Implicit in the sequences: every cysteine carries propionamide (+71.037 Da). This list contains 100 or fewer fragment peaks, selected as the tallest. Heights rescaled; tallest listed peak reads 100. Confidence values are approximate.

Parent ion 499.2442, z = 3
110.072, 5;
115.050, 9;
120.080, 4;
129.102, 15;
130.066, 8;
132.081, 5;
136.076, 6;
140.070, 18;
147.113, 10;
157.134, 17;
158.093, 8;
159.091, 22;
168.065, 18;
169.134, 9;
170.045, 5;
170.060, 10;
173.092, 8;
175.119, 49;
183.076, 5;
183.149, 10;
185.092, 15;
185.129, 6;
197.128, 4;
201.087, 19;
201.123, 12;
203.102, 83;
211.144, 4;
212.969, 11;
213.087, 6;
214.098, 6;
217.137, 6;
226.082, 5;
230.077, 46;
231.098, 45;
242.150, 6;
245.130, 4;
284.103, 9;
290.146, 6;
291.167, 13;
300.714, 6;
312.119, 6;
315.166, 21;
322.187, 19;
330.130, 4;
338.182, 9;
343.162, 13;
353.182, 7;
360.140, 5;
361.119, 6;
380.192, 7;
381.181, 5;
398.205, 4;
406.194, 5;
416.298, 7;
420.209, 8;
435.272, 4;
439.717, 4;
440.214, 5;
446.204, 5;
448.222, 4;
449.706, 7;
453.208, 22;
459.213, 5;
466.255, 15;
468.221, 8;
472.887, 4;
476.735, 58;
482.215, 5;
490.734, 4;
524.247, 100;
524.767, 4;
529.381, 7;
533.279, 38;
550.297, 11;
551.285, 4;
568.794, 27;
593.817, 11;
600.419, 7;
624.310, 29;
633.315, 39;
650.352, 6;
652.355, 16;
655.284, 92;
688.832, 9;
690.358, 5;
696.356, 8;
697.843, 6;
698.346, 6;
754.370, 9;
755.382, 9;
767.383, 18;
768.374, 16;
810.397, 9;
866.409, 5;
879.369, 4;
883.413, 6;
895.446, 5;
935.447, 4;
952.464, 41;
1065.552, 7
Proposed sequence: TEEAIGQDKWYR - 0.99
Formula: C66H98N18O22 | Calculated monoisotopic mass: 1494.7103 Da | Matched intensity: 41% | Cleavages seen: 10 of 11 | Species: Bos taurus | Measured neutral mass: 1494.711 Da
Explained peaks: 175.119 = y1, 338.182 = y2, 652.355 = y4, 767.383 = y5, 895.446 = y6, 448.222 = y6^2+, 952.464 = y7, 476.735 = y7^2+, 1065.552 = y8, 533.279 = y8^2+, 568.794 = y9^2+, 633.315 = y10^2+, 697.843 = y11^2+, 231.098 = b2, 360.140 = b3, 158.093 = y1-NH3, 439.717 = y6-NH3^2+, 935.447 = y7-NH3, 468.221 = y7-NH3^2+, 524.767 = y8-NH3^2+, 624.310 = y10-H2O^2+, 688.832 = y11-H2O^2+, 213.087 = b2-H2O, 203.102 = a2, 242.150 = internal AIG, 312.119 = internal EEA-H2O, 330.130 = internal EEA, 136.076 = imm Y, 159.091 = imm W, 698.346 = y11^2+ 13C
Likely co-fragmented peptide: GGDLMAYDR, charge 2, m/z 499.22; its peaks: 115.050 = b2, 230.077 = b3, 290.146 = y2, 343.162 = b4, 453.208 = y3, 524.247 = y4, 655.284 = y5, 768.374 = y6

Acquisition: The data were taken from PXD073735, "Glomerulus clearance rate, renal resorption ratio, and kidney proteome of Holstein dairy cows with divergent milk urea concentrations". The sample analysed here came from Bos taurus. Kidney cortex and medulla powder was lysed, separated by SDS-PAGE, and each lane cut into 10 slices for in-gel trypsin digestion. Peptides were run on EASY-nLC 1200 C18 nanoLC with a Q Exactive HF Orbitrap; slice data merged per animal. Experimental condition: strain: German Holstein; material: kidney cortex and medulla; medium: total mixed ration, 15% crude protein. For digestion, trypsin was used. Note that the instrument was Q Exactive HF.